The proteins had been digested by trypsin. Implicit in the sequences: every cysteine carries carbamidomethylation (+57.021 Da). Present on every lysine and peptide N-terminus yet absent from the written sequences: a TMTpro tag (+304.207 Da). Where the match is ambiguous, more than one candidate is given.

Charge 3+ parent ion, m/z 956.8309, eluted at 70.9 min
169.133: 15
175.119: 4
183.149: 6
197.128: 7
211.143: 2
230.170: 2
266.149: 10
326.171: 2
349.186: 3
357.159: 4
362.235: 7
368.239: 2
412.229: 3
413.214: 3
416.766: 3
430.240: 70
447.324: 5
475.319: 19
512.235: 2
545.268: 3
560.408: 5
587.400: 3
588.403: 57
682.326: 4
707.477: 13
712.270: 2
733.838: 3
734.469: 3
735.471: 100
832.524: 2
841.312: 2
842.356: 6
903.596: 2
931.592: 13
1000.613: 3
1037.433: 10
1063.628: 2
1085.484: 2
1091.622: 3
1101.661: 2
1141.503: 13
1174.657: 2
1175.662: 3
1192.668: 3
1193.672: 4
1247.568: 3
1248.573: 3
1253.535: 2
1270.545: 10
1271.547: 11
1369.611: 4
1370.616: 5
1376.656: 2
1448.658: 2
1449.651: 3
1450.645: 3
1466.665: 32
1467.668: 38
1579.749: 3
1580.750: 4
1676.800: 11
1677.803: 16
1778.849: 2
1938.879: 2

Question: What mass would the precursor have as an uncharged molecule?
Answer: Take the m/z, subtract 1.00728, multiply what remains by 3, and you get 2867.471 Da.

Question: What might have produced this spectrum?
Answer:
- GLLFPVCTPLPVEGELCHDPASR (very high)

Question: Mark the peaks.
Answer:
169.133: int(PV-28)
175.119: y1
183.149: int(PL-28)
197.128: int(PV)
211.143: int(PL)
326.171: int(PVE)
357.159: int(PVC)
362.235: b1
412.229: y4-18
413.214: y4-17
430.240: y4
447.324: a2
475.319: b2
512.235: int(PVEGE)
545.268: y5
560.408: a3
588.403: b3
682.326: y6
707.477: a4
733.838: y13^2
735.471: b4
832.524: b5
842.356: y7
903.596: a6
931.592: b6
1063.628: a7
1091.622: b7
1141.503: y10
1174.657: b8-18
1175.662: b8-18+i
1192.668: b8
1193.672: b8+i
1270.545: y11
1271.547: y11+i
1369.611: y12
1370.616: y12+i
1448.658: y13-18
1449.651: y13-17
1450.645: y13-17+i
1466.665: y13
1467.668: y13+i
1579.749: y14
1580.750: y14+i
1676.800: y15
1677.803: y15+i

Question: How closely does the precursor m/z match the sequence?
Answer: The error is +2.6 ppm relative to the theoretical m/z of 956.8284.

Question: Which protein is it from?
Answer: Dickkopf-related protein 3 (DKK3, Q9UBP4), residues 225 to 247.

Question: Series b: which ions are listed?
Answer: b1, b2, b3, b4, b5, b6, b7 and b8.